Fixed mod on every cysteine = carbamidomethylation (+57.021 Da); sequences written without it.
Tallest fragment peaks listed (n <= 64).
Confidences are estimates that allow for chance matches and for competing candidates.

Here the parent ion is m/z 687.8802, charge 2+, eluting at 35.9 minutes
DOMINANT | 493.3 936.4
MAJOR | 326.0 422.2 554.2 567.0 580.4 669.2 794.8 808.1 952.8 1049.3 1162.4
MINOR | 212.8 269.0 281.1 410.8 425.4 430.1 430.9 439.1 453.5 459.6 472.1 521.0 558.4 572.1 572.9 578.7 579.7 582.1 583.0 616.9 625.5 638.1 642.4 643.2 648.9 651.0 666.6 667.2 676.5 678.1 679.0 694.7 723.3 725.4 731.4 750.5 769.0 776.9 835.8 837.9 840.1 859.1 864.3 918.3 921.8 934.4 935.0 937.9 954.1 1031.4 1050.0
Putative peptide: VLLIQDISASCR - 99%
Error: +8.8 ppm; Backbone bonds with an ion: 8 of 11; From protein: pyridoxal kinase (C8U37_11450, A0A2T5IHK4); Taxon: Trichococcus patagoniensis; Neutral mass: 1373.746 Da; Residues whose order the peaks leave open: D6-I7, S10-R12
Assigned peaks:
422.2: y(3)
493.3: y(4)
580.4: y(5)
808.1: y(7)
936.4: y(8)
1049.3: y(9)
1162.4: y(10)
582.1: y(10)^2+
638.1: y(11)^2+
212.8: b(2)
326.0: b(3)
439.1: b(4)
567.0: b(5)
918.3: y(8)-H2O
459.6: y(8)-H2O^2+
1031.4: y(9)-H2O
864.3: b(8)-H2O

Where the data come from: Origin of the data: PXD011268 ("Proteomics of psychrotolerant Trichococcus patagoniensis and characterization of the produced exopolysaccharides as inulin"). Material from Trichococcus patagoniensis was analysed. Recorded for this sample: strain: DSM 18806T; material: cells; treatment: growth at 30 °C; extract: French press lysate, in-gel tryptic digest; fraction: gel slice c. Protease used: trypsin. MS instrument: LTQ Orbitrap | fragmentation: CID. Fragments were measured at unit resolution, so match them within 0.5 m/z.